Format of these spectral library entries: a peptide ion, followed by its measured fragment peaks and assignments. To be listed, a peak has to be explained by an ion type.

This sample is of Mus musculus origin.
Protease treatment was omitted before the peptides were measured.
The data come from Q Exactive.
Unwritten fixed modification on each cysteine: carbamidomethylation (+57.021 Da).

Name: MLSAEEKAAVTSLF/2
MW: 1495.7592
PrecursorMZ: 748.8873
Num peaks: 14
102.0551 22 E immonium
120.0807 100 F immonium
166.0860 23 y1
217.1361 78 a2
245.1311 32 b2
279.1697 24 y2
860.4147 12 b8
931.4480 22 b9
1030.5194 37 b10
1113.5668 10 b11-H2O
1131.5542 9 b11
1200.5911 32 b12-H2O
1218.6060 10 b12
1252.6329 13 y12
Confidence: 99%

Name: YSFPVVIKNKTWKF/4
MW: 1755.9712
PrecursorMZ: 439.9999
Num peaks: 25
120.0809 29 F immonium
136.0753 63 Y immonium
166.0859 5 y1
169.1330 11 PV-CO internal
185.1644 3 VI-CO internal
197.1282 11 PV internal
207.1122 30 SF-CO internal
213.1590 1 VI internal
223.1073 10 a2
235.1074 4 SF internal
242.1849 2 IK internal
243.1446 1 KN internal
251.1012 3 b2
294.1803 3 y2
296.1956 6 PVV internal
315.1809 1 WK internal
502.9660 1 y12+++
581.3021 3 y4
823.4465 5 y6
951.5386 14 y7
1064.6155 13 y8
1163.6893 22 y9
1262.7598 9 y10
1341.7898 9 y11-H2O
1359.8096 100 y11
Confidence: 99%

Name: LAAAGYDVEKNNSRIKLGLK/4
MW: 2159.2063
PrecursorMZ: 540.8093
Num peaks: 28
102.0551 5 E immonium
115.0864 9 AA-CO internal
129.1020 31 y1-H2O
130.0859 4 y1-NH3
136.0753 15 Y immonium
143.0813 8 AA internal
147.1123 6 y1
157.1330 20 a2
185.1277 16 b2
256.1649 3 b3
336.1175 2 GYD internal
494.7803 2 y18++++
612.0095 2 y16+++
635.6886 3 y17+++
635.9008 4 y11++
659.3669 6 y18+++
889.0000 4 y15++
1399.8376 16 y12
1498.9058 16 y13
1595.9209 6 y14-H2O
1613.9271 34 y14
1776.9846 11 y15
1834.0056 79 y16
1887.0442 9 y17-H2O
1905.0558 64 y17
1976.0852 100 y18
2029.1045 8 y19-H2O
2047.1255 43 y19
Confidence: 99%

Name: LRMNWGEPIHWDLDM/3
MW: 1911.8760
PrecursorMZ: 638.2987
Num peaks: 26
102.0556 17 E immonium
104.0533 23 M immonium
110.0716 39 H immonium
150.0582 55 y1
159.0916 20 W immonium
187.0715 5 GE internal
247.0739 4 y2-H2O
265.0850 22 y2
302.1135 3 WD internal
324.1450 6 HW internal
348.2022 8 PIH internal
435.7005 3 b7-NH3++
439.1711 5 HWD internal
515.2757 5 b4
649.3114 8 PIHWD internal
741.3420 5 b6-NH3
762.3935 5 PIHWDL internal
824.9033 9 b13++
887.4193 35 b7
1026.4700 9 y8
1069.5597 11 a9
1097.5492 30 b9
1392.6887 7 a11
1420.7040 8 b11
1535.7175 100 b12
1763.8320 92 b14
Confidence: 99%

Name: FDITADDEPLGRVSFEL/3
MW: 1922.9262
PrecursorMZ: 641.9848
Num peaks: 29
102.0556 35 E immonium
120.0808 100 F immonium
132.1018 67 y1
145.0972 6 TA-CO internal
155.0807 4 TA-H2O internal
173.0921 10 TA internal
187.1441 6 IT-CO internal
197.1284 21 IT-H2O internal
215.1385 10 IT internal
235.1072 19 a2
243.1336 40 y2-H2O
245.0767 13 DE internal
249.1228 4 FE-CO internal
263.1023 36 b2
277.1182 9 FE internal
288.1192 6 TAD internal
360.1026 4 DDE internal
376.1865 11 b3
403.1464 13 TADD internal
459.2219 7 b4-H2O
477.2353 13 b4
530.2592 7 b5-H2O
778.3196 3 b7
789.4242 9 y7-H2O
807.4359 50 y7
907.3596 5 b8
920.5068 20 y8
999.5490 5 y9-H2O
1017.5693 94 y9
Confidence: 99%